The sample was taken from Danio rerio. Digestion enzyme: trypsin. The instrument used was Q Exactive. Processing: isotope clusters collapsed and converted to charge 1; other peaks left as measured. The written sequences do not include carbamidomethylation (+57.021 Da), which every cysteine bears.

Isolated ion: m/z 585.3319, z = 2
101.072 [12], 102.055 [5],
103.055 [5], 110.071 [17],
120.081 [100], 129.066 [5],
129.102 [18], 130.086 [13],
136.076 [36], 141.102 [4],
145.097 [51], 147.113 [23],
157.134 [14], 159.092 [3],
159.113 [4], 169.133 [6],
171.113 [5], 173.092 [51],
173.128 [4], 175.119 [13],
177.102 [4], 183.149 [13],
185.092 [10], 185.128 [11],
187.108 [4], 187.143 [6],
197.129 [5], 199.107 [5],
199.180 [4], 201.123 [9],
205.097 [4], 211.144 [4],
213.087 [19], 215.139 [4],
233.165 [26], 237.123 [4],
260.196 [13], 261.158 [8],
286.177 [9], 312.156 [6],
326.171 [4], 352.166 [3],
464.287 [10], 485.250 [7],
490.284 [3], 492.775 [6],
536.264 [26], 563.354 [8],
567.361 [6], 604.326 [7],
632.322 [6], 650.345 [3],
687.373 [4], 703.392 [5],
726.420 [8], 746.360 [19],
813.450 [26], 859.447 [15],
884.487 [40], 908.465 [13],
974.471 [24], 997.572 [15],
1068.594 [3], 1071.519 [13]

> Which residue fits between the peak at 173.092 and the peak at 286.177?
The observed gap, 113.085, agrees with the residue mass of leucine or isoleucine (L/I), 113.084.

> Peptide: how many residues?
It contains 11 residues.

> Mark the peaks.
120.081,imm. F
129.102,y1-H2O+
130.086,y1-NH3+
136.076,imm. Y
145.097,a2+
147.113,y1+
157.134,AL-CO internal
173.092,b2+
177.102,GF-CO internal
185.128,AL internal
205.097,GF internal
233.165,FL-CO internal
260.196,y2+
261.158,FL internal
286.177,b3+
464.287,y4+
490.284,y9-H2O++
563.354,y5+
726.420,y6+
813.450,y7+
884.487,y8+
997.572,y9+

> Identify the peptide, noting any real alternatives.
{"TALASYVGFLK": "near certain, 99%"}

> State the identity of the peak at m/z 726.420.
What appears at m/z 726.420 is y6+, namely the last 6 residues (YVGFLK), charge 1+.

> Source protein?
Activator of 90 kDa heat shock protein ATPase homolog 1 (ahsa1b, Q7SXN3), residues 146 to 156.